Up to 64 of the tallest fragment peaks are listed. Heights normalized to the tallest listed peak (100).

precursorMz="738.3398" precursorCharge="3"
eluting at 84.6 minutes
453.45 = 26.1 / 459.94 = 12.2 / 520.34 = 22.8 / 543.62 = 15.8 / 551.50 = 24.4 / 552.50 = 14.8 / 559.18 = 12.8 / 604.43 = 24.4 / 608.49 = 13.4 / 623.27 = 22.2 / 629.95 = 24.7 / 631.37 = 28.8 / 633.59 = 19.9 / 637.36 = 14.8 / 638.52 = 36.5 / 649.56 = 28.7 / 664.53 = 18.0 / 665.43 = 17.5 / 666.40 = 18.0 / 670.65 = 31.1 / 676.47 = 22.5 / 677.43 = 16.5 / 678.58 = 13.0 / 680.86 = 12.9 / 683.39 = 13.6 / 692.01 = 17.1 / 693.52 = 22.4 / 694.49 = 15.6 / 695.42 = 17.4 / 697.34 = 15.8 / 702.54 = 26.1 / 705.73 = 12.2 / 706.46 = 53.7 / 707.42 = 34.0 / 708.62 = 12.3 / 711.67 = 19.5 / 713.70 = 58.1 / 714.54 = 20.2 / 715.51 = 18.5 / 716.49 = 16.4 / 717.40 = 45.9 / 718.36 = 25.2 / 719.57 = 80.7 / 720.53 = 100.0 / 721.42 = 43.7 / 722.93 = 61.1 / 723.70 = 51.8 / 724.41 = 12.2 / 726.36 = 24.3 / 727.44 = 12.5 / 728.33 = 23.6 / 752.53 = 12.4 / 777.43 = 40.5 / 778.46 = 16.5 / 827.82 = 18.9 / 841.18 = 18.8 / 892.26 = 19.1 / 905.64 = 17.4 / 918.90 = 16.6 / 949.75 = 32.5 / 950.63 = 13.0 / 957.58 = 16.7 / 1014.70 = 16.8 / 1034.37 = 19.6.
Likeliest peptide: GTEDEVEKYS[Formyl]ESVKEAQEK
Probability: 20%
Close rivals: [Formyl]-GTEDEVEKYSESVKEAQEK (15%); GTEDEVEK[Formyl]YSESVKEAQEK (15%); GT[Formyl]EDEVEKYSESVKEAQEK (10%); something unlisted (40%)
These differ only in where the modification sits.
Neutral mass: 2211.998 Da
Ions assigned, taking the likeliest candidate: y5 or y15^3+ = 604.43, b6 = 631.37, b12^2+ = 692.01, y18^3+ = 719.57, b16^2+ = 905.64

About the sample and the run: The sample is from Homo sapiens. Sample conditions: material: carotid atherosclerotic plaque tissue; clinical group: carotid atherosclerosis; method: SDS-PAGE in-gel tryptic digest, label-free LC-MS/MS; fraction: gel band 14. Digestion of the proteins employed trypsin. Fragmentation used: CID. Fragment m/z values are accurate only to about 0.5.